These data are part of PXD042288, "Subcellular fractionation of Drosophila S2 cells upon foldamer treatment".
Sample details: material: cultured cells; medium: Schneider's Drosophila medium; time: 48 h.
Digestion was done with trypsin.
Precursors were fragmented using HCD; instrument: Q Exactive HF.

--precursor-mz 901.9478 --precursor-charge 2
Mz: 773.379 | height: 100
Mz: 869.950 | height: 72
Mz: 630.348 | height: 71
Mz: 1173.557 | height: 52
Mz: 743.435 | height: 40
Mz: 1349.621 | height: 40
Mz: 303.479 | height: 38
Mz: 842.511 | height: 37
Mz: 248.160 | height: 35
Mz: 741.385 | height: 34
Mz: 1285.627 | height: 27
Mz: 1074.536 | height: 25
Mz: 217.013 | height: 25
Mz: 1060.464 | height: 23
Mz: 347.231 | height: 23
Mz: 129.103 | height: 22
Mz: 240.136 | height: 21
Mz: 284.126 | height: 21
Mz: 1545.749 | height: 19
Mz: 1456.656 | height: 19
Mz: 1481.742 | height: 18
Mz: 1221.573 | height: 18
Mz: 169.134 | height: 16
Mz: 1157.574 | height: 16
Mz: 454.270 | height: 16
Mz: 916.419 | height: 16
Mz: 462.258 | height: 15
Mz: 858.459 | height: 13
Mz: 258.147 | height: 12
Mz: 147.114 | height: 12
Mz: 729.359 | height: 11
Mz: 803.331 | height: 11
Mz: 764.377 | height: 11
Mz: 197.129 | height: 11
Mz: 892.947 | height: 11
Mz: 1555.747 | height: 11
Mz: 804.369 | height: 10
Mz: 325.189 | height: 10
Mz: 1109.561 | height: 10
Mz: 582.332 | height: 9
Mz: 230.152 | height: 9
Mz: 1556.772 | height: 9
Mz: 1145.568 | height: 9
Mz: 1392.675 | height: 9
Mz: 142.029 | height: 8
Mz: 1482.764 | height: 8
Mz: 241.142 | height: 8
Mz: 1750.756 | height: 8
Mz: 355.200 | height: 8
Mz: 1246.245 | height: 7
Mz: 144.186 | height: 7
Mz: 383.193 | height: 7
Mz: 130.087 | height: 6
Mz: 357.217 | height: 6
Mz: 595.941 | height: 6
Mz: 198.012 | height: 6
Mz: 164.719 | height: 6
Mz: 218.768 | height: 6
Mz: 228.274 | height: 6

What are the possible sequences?
KEPVGAM[Oxidation]SEDLPADVTK
Assignment confidence: 99%
Not ruled out: -

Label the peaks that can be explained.
y1+: 147.11
y2+: 248.16
y3+: 347.23
y4+: 462.26
y6+: 630.35
y7+: 743.44
y8+: 858.46
y10+: 1074.54
y11+: 1221.57
y13+: 1349.62
y15+: 1545.75
y15++: 773.38
b2+: 258.15
b3+: 355.20
b4+: 454.27
b6+: 582.33
b7+: 729.36
b10+: 1060.46
b11+: 1173.56
b14+: 1456.66
b15+: 1555.75
y1-H2O+: 129.10
y1-NH3+: 130.09
y11-CH4SO+: 1157.57
y13-CH4SO+: 1285.63
y15-CH4SO++: 741.39
y15-H2O++: 764.38
b2-H2O+: 240.14
b14-CH4SO+: 1392.68
a2+: 230.15
precursor-CH4SO++: 869.95
precursor-H2O++: 892.95
internal PV-CO: 169.13
internal PV: 197.13
internal PAD: 284.13
internal PVGA: 325.19
internal EPVG: 383.19

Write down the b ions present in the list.
b2, b3, b4, b6, b7, b10, b11, b14 and b15.

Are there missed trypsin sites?
1 found, after K1.

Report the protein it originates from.
serine--tRNA ligase (SerRS, Q9VQL1), residues 71 to 87.

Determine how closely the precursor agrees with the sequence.
That is an error of +2.4 ppm, since the calculated m/z is 901.9457.